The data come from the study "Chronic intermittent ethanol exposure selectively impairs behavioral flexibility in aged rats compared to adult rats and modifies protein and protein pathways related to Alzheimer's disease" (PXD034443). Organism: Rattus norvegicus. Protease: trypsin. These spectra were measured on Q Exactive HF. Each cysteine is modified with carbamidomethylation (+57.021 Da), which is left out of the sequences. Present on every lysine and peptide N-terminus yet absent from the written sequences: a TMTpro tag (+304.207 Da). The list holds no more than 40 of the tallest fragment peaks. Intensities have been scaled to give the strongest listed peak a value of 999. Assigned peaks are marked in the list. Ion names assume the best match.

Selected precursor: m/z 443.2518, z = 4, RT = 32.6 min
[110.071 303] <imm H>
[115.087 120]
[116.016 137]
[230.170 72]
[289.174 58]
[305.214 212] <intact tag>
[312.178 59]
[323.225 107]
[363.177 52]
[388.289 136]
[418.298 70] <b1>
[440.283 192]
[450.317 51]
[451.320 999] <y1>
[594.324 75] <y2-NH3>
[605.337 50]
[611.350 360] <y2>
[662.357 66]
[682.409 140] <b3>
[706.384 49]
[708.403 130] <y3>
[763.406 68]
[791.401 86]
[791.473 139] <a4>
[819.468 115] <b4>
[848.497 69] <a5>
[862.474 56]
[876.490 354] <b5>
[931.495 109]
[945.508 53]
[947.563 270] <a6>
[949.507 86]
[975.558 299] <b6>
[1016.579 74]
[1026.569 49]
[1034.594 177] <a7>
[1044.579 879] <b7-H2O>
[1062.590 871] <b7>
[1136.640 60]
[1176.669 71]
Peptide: LTYHGVSPCK (99%)
PTMs: only the fixed ones
Chemical formula: C67[13C]14H130N16[15N]4O21S
Explained intensity: 75%
Bonds covered: 8 of 9
Residues whose order the peaks leave open: T2-Y3